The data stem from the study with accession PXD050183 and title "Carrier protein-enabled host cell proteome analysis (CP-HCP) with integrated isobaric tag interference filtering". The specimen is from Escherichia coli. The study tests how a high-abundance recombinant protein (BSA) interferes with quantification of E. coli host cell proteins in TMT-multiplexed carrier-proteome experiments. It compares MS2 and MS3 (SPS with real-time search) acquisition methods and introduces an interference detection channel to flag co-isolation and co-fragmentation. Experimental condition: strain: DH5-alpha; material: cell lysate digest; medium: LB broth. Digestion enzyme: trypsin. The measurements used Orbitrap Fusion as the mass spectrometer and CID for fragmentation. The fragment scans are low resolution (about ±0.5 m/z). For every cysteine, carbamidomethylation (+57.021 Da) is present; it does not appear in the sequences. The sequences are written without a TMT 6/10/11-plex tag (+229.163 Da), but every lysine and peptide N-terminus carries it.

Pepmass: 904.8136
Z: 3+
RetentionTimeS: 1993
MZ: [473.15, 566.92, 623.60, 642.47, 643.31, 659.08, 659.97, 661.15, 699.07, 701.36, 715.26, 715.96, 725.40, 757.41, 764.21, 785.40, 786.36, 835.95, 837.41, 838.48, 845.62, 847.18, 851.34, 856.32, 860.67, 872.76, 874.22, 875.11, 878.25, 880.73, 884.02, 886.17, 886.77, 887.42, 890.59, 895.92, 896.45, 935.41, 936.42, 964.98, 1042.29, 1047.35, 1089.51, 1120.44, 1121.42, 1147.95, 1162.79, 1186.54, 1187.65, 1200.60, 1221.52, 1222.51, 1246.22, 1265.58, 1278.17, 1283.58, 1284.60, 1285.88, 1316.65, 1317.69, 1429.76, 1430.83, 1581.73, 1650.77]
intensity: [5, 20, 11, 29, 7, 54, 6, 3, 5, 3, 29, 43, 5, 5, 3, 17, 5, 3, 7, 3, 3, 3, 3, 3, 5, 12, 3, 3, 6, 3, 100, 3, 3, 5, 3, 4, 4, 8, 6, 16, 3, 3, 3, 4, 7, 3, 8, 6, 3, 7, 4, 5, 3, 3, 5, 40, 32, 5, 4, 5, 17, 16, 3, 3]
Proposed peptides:
#1 TRPCTTADLALPGSQEPAEVTLR	90%
Elemental formula: C112[13C]4H195N32[15N]O39S | Backbone bonds with an ion: 9 of 22 | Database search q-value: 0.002 | Protein: Anaerobic glycerol-3-phosphate dehydrogenase subunit A (glpA, P0A9C1) | Order not shown by the fragments: T1-T6, A7-D8, G13-S14, Q15-E16, P17-V20, T21-R23
Fragment assignments: 566.92 b8++ | 623.60 b9++ | 642.47 y12++ | 659.08 b10++ | 699.07 y13++ | 715.26 b11++ | 785.40 y7 | 786.36 y7 iso1 | 835.95 b14++ | 884.02 y17++ | 896.45 y8-H2O | 964.98 b16++ | 1162.79 b20++ | 1186.54 y11 | 1187.65 y11 iso1 | 1283.58 y12 | 1284.60 y12 iso1 | 1316.65 b10 | 1429.76 b11 | 1430.83 b11 iso1